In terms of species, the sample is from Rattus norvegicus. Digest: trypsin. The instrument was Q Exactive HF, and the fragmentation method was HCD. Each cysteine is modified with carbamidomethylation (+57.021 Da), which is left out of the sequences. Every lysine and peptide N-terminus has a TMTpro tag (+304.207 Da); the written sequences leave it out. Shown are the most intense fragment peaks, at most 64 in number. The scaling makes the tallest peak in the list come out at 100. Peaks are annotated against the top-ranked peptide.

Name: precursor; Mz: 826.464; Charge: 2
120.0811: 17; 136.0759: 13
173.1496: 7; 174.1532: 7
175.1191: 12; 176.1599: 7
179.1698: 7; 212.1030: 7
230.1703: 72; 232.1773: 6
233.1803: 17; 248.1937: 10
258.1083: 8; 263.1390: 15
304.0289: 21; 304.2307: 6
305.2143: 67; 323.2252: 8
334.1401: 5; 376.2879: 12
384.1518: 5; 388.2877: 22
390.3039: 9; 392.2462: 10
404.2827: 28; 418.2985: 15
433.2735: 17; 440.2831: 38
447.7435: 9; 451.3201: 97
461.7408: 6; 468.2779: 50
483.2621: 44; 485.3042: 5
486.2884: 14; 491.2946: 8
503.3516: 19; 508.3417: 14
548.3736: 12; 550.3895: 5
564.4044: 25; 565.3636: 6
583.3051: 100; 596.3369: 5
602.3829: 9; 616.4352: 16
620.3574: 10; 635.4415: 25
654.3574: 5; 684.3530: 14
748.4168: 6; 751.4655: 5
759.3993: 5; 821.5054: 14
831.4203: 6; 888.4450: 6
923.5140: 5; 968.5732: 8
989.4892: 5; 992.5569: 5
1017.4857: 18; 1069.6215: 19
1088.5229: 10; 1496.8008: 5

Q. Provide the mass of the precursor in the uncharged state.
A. First m/z − 1.00728, then × 2: 1650.913 Da.

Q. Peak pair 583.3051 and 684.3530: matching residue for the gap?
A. Taking the difference yields 101.0479, in agreement with threonine (T), residue mass 101.0477.

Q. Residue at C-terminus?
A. Lysine (K).

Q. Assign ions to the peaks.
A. 120.0811: immonium F; 136.0759: immonium Y; 258.1083: GEA internal; 305.2143: intact tag; 334.1401: FGE internal; 440.2831: a1; 451.3201: y1; 468.2779: b1; 564.4044: y2; 583.3051: b2; 635.4415: y3; 684.3530: b3; 821.5054: y5; 831.4203: b4; 888.4450: b5; 968.5732: y6; 989.4892: a6; 1017.4857: b6; 1069.6215: y7; 1088.5229: b7

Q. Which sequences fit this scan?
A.
- YN(+0.98)TFGEALK: 99%

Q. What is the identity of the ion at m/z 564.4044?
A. That's y2 at m/z 564.4044, in other words the last 2 residues (LK), charge 1+.

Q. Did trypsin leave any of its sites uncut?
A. There are none.

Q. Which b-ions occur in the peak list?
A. b1, b2, b3, b4, b5, b6 and b7.